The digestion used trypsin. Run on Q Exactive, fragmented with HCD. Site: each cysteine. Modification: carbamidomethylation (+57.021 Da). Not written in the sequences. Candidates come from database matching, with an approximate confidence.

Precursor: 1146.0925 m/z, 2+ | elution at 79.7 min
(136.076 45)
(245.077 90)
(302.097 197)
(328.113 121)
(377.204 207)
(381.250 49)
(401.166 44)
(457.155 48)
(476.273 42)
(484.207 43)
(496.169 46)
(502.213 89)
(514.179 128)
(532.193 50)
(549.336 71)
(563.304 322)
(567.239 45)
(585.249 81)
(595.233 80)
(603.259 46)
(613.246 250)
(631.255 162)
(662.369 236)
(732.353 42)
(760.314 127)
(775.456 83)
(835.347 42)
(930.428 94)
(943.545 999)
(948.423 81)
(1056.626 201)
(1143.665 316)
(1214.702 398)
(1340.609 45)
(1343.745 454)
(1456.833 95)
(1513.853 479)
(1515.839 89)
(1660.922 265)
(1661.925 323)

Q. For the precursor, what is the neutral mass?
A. The calculation (m/z − 1.00728) × 2 returns 2290.170 Da.

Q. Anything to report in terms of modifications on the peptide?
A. No, none to report.

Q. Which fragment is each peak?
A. 377.204 (y3+), 476.273 (y4+), 563.304 (y5+), 662.369 (y6+), 775.456 (y7+), 943.545 (y9+), 1056.626 (y10+), 1143.665 (y11+), 1214.702 (y12+), 1343.745 (y13+), 1456.833 (y14+), 1513.853 (y15+), 1660.922 (y16+), 532.193 (b5+), 631.255 (b6+), 835.347 (b8+), 948.423 (b9+), 328.113 (b3-H2O+), 457.155 (b4-H2O+), 514.179 (b5-H2O+), 613.246 (b6-H2O+), 760.314 (b7-H2O+), 930.428 (b9-H2O+), 245.077 (internal DE), 302.097 (internal DEG), 381.250 (internal PAIV), 401.166 (internal DEGV), 1661.925 (y16+ isotope)

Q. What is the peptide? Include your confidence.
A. ETDEGVFGLEASLPAIVSVTEK (fairly confident)

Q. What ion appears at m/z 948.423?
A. m/z 948.423 is b9+: the first 9 residues (ETDEGVFGL), charge 1+.

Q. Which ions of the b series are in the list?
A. b5, b6, b8 and b9.

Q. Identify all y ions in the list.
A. y3, y4, y5, y6, y7, y9, y10, y11, y12, y13, y14, y15 and y16.

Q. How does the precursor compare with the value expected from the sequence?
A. The calculated m/z is 1146.0863, so the error is +5.4 ppm.